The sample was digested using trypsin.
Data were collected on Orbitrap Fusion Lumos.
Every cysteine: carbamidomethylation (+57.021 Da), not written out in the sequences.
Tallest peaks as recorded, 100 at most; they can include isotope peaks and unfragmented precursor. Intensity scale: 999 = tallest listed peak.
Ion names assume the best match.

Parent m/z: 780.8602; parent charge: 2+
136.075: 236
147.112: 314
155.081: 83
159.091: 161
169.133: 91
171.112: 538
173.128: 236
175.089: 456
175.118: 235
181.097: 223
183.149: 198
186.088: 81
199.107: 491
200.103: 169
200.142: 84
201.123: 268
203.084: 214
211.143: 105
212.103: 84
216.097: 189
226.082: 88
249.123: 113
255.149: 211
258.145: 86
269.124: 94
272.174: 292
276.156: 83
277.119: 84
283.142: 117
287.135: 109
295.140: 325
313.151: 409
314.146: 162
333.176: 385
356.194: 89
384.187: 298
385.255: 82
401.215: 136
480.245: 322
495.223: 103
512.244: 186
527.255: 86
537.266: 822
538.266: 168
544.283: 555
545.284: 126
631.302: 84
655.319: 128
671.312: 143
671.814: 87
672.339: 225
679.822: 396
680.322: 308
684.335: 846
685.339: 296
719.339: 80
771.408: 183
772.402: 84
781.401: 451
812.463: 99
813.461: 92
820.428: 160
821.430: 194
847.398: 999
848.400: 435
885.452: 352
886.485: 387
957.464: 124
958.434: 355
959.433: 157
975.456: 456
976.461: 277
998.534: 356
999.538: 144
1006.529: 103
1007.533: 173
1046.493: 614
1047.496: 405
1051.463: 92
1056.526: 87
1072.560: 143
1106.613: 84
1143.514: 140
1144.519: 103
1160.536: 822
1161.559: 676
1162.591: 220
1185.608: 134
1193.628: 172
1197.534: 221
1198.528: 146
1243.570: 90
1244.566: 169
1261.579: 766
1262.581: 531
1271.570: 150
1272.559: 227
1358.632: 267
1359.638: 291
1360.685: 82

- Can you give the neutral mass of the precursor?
  Neutral mass: 1559.706 Da; formula: (m/z − 1.00728) × 2.

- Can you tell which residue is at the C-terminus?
  Residue: lysine (K).

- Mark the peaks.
  136.075 = immonium Y, 147.112 = y_1, 171.112 = internal PT-CO, 175.089 = a_2, 181.097 = internal PT-H2O, 186.088 = internal NA, 199.107 = internal PT, 200.103 = internal AQ, 203.084 = b_2, 216.097 = internal TN, 258.145 = y_2-H2O, 269.124 = internal TNA-H2O, 276.156 = y_2, 287.135 = internal TNA, 295.140 = internal PTN-H2O, 313.151 = internal PTN, 314.146 = internal NAQ, 333.176 = y_3, 384.187 = internal APTN, 480.245 = y_4, 512.244 = internal PTNAQ, 537.266 = y_5, 538.266 = y_5 M+1, 671.312 = y_12-NH3 2+, 671.814 = y_12-NH3 2+ M+1, 679.822 = y_12 2+, 680.322 = y_12 2+ M+1, 684.335 = y_6, 685.339 = y_6 M+1, 847.398 = y_7, 848.400 = y_7 M+1, 958.434 = y_8-NH3, 959.433 = y_8-NH3 M+1, 975.456 = y_8, 976.461 = y_8 M+1, 1046.493 = y_9, 1047.496 = y_9 M+1, 1143.514 = y_10-NH3, 1144.519 = y_10-NH3 M+1, 1160.536 = y_10, 1243.570 = y_11-H2O, 1244.566 = y_11-NH3, 1261.579 = y_11, 1262.581 = y_11 M+1, 1358.632 = y_12, 1359.638 = y_12 M+1

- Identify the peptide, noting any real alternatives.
  MAPTNAQYFGFGEK
How sure: confident